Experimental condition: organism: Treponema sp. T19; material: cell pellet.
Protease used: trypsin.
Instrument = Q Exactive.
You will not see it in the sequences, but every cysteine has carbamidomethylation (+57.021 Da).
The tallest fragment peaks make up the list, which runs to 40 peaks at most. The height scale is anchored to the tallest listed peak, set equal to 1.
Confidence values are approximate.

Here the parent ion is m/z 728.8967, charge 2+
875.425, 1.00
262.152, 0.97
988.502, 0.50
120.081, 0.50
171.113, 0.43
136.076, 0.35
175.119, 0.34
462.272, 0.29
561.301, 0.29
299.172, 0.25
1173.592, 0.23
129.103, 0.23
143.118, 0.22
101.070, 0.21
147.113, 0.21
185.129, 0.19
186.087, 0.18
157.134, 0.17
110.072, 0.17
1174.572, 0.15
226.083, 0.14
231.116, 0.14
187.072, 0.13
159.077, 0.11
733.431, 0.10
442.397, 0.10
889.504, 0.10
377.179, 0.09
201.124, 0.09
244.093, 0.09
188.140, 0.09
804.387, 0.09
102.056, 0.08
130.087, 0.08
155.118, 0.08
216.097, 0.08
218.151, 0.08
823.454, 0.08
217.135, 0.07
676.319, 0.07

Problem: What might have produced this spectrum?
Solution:
1. VALGQIAQDLADSR, 99%

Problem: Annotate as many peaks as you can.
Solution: 875.425 y8; 262.152 y2; 988.502 y9; 171.113 b2; 175.119 y1; 561.301 y5; 299.172 int. LGQ; 1173.592 y11; 143.118 a2; 101.070 imm(Q); 185.129 int. AL; 186.087 int. GQ; 157.134 int. AL-CO; 187.072 int. AD; 159.077 int. AD-CO; 377.179 y3; 244.093 int. QD; 804.387 y7; 216.097 int. QD-CO